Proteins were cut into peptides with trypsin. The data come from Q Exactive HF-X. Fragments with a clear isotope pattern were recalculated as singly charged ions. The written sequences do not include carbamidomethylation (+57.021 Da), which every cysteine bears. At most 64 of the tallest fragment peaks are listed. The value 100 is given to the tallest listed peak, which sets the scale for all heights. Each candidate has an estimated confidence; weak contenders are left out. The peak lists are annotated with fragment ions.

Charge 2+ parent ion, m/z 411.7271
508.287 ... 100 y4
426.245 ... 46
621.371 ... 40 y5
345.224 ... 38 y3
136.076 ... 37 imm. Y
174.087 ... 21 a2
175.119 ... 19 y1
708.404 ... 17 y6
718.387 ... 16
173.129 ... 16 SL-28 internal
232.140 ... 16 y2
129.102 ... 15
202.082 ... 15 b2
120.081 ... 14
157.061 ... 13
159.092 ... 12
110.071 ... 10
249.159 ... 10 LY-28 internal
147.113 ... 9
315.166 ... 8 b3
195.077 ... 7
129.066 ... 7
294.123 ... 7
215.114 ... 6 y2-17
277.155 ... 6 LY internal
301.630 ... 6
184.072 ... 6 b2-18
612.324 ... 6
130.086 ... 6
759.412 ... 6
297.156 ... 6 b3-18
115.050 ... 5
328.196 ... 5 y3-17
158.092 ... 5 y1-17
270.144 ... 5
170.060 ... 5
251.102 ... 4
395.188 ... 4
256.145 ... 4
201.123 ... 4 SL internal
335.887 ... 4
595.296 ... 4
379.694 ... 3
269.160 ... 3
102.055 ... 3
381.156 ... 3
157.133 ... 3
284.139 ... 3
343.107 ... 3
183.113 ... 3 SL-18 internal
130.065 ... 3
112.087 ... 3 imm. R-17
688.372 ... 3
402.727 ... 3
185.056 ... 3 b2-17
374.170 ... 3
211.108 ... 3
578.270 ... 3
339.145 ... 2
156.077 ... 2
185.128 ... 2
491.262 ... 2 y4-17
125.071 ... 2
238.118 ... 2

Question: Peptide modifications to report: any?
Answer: Nope.

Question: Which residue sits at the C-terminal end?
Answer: R, that is, arginine.

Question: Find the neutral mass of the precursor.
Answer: 821.440 Da; that is (m/z − 1.00728) times 2.

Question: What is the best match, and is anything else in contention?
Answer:
1) NSLYLGR (almost certain)

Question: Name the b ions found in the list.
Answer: b2 and b3.

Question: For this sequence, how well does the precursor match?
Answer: The theoretical value, m/z 411.7271, yields a relative error of +0.1 ppm.